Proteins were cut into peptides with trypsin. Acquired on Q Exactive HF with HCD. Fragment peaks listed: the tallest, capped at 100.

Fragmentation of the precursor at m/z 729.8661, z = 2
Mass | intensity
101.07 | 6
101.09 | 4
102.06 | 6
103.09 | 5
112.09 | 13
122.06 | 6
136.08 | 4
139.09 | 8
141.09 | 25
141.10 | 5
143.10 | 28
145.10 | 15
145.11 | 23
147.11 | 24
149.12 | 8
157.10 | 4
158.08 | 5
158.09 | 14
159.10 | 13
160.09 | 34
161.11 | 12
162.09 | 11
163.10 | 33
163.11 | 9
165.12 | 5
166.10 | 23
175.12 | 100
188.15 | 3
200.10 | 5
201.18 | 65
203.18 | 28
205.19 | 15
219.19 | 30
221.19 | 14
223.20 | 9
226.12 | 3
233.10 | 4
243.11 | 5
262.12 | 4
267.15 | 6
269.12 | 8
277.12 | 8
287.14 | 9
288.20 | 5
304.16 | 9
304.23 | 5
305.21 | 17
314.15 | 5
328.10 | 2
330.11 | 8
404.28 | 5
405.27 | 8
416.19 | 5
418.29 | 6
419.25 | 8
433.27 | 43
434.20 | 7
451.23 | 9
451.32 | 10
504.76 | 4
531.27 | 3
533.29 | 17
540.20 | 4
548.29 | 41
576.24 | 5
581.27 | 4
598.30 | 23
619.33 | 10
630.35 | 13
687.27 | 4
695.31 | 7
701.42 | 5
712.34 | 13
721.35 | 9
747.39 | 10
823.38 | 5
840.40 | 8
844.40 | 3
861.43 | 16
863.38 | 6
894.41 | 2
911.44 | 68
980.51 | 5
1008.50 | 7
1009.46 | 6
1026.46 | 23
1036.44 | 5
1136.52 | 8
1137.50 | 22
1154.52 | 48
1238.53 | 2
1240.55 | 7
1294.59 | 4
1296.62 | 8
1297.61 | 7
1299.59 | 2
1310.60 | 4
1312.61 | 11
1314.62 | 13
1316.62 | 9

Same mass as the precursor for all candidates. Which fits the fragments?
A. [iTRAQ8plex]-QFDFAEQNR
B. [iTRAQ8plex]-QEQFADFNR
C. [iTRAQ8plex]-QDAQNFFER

[iTRAQ8plex]-QDAQNFFER, labeled C. Ion matches (b and y): 3 for A, 3 for B and 14 for C.

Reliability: 99%
What each peak is: y1+ 175.12; y7+ 911.44; b1+ 433.27; b2+ 548.29; y8+ 1026.46; y4+ 598.30; b5+ 861.43; y1-NH3+ 158.09; imm. R-NH3 112.09; y5+ 712.34; b3+ 619.33; b4+ 747.39; y3+ 451.23; parent-NH3++ 721.35; y2+ 304.16; y2-NH3+ 287.14; y6+ 840.40; a1+ 405.27; y3-NH3+ 434.20; y5-NH3+ 695.31; b6+ 1008.50; imm. Q 101.07; imm. E 102.06; internal-AQN 314.15; a6+ 980.51; y6-NH3+ 823.38; y4-NH3+ 581.27; b2-NH3+ 531.27; b5-NH3+ 844.40; y7-NH3+ 894.41